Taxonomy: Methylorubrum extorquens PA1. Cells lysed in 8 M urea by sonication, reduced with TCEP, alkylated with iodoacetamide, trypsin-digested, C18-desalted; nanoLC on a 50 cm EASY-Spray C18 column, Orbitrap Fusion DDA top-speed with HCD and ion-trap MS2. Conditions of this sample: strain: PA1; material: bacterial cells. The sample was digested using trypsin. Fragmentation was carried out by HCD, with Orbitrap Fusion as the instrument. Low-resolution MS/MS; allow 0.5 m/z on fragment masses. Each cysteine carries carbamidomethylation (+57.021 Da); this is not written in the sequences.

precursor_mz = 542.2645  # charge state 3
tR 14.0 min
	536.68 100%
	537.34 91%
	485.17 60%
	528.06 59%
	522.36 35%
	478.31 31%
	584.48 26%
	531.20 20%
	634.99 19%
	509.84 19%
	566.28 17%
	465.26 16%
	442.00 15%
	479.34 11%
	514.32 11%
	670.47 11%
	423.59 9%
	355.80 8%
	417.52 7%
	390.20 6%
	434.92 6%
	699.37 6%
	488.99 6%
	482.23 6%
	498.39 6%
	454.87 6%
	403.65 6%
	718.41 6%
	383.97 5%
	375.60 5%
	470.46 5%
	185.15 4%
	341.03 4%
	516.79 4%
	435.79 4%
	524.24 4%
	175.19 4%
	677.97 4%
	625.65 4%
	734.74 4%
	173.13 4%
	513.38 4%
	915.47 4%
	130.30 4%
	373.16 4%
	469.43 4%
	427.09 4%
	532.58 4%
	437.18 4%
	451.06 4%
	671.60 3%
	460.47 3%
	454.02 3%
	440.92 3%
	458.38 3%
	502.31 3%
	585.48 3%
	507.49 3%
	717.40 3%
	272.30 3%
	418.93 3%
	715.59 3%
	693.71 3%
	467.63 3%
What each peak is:
175.19  y1 +R
272.30  y2 +P
434.92  y8++
478.31  y9++ +S
584.48  y11++ +PD
442.00  y12+++ +R
485.17  y13+++ +E
173.13  b1 +[+43.0058]-E
670.47  b5
915.47  b8 +STG
537.34  b4-H2O
536.68  prec-H2O+++
671.60  b5 isotope
Top hit: [+43.0058]-EERPDSTGPNARPR
Posterior probability: 75%